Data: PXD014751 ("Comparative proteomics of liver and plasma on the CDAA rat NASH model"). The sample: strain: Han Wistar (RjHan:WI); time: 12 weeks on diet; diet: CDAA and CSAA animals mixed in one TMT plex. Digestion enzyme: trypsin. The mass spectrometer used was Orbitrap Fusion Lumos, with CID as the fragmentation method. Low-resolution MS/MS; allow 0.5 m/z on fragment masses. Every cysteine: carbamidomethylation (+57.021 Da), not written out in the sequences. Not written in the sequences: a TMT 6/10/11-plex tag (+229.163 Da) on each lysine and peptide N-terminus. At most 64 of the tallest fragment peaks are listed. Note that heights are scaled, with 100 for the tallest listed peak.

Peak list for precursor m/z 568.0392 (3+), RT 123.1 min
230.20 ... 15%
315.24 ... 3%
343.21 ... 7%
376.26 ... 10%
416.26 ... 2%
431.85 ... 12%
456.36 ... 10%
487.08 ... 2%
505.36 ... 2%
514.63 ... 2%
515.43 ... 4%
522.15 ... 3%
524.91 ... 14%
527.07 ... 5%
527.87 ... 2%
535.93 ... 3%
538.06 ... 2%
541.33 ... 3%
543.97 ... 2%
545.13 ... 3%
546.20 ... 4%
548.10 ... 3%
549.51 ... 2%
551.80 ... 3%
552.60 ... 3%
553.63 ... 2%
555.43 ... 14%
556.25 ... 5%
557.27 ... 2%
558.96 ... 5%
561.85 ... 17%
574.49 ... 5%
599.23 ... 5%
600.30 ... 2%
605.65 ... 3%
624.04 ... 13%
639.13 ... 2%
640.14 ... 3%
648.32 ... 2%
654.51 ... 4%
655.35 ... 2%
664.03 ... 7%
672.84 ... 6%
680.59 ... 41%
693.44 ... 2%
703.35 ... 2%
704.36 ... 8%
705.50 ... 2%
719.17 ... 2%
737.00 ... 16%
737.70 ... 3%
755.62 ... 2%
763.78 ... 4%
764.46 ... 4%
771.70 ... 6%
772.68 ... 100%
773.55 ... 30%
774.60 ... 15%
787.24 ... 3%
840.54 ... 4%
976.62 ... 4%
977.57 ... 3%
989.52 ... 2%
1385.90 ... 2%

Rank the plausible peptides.
ILVVGEKEK
Confidence: 0.99
Could also be: none found

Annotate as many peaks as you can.
- 315.24: a1
- 343.21: b1
- 376.26: y1
- 431.85: y3++
- 456.36: b2
- 505.36: y2
- 524.91: y5++
- 555.43: b3
- 556.25: b3 isotope
- 574.49: y6++
- 624.04: y7++
- 654.51: b4
- 655.35: b4 isotope
- 664.03: b8++
- 680.59: y8++
- 840.54: b6